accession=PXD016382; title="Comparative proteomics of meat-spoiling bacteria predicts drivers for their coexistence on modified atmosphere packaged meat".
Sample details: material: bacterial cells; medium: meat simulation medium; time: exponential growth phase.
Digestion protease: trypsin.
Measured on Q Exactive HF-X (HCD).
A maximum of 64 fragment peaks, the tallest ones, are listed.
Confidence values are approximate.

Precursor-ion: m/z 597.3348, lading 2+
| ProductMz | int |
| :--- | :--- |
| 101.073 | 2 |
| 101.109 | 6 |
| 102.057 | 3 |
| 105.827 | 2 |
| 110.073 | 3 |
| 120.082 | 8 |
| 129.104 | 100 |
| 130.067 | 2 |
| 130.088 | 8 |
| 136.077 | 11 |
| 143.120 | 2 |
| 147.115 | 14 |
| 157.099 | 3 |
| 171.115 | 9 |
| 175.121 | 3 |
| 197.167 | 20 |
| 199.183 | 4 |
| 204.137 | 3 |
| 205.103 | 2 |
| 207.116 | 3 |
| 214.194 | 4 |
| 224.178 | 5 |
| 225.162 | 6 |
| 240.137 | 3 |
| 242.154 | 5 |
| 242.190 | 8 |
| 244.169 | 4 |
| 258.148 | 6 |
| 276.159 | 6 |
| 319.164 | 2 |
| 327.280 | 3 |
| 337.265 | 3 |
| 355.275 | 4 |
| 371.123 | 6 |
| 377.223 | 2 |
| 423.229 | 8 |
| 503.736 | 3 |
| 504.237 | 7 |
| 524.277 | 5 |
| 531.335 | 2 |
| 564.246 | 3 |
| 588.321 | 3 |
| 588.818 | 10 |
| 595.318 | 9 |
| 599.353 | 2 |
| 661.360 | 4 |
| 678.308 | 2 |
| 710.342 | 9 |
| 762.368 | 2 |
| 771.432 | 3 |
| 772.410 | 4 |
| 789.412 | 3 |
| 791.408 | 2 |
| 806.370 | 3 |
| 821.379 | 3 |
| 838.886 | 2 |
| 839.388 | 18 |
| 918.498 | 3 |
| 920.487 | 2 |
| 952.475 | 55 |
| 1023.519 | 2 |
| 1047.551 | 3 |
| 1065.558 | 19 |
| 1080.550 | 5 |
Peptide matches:
1) KIIEDATFEK, firm
PTMs: none; Chemical formula: C54H88N12O18; Calculated mass: 1192.6340 Da; Intensity explained: 71%; Bond coverage: 9 of 9; From protein: Thioredoxin (trxA, A0A9Q3XW37); Protein positions: 4-13; Species: Leuconostoc gasicomitatum; Cleavage: one end was not made by the enzyme
Peak identities: 101.109 is a1, 102.057 is imm(E), 120.082 is imm(F), 129.104 is y1-H2O, 130.088 is y1-NH3, 147.115 is y1, 214.194 is a2, 224.178 is b2-H2O, 225.162 is b2-NH3, 242.190 is b2, 258.148 is y2-H2O, 276.159 is y2, 327.280 is a3, 337.265 is b3-H2O, 355.275 is b3, 423.229 is y3, 524.277 is y4, 588.321 is parent-H2O²⁺, 588.818 is parent-NH3²⁺, 595.318 is y5, 599.353 is b5, 710.342 is y6, 771.432 is b7, 821.379 is y7-H2O, 839.388 is y7, 918.498 is b8, 952.475 is y8, 1047.551 is b9, 1065.558 is y9